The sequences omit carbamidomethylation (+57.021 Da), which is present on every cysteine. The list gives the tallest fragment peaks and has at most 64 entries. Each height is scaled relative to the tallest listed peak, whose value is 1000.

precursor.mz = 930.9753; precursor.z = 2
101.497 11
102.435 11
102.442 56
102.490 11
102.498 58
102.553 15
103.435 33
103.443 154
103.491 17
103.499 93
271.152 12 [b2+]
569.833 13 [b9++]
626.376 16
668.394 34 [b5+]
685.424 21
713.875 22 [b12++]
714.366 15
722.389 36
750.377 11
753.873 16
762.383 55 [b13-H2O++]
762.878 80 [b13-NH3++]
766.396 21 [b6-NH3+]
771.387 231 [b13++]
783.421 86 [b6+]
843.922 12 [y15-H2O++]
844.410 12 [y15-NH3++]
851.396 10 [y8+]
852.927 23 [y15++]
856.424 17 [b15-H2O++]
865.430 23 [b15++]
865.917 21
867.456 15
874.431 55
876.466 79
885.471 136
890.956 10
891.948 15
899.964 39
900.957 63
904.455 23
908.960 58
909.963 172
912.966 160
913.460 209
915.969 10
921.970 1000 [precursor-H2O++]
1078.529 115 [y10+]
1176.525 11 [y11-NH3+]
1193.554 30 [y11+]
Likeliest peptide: RNQIRDARKACGDSTL
Reliability: high, 99%
Not ruled out: none in contention
Modified residues: only the fixed ones; Molecular formula: C73H129N29O26S; Calculated mass: 1859.9384 Da; Error: -1.3 ppm; Backbone bonds with an ion: 9 of 15; Source protein: Guanine nucleotide-binding protein G(I)/G(S)/G(T) subunit beta-2 (GNB2, P62879); Residues: 15-30; Organism: Homo sapiens; Neutral mass: 1859.936 Da; Residues the ladder does not order: Q3-R5, A7-R8, A10-G12, S14-T15

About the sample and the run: Sample origin: Homo sapiens. The sample: material: prefrontal cortex, sarkosyl-insoluble filament extract; clinical group: FTLD-TDP type C; extract: sarkosyl-insoluble, chymotrypsin digest; fraction: 2. For digestion, chymotrypsin was used. The spectra come from Q Exactive Plus, and fragmentation was by HCD.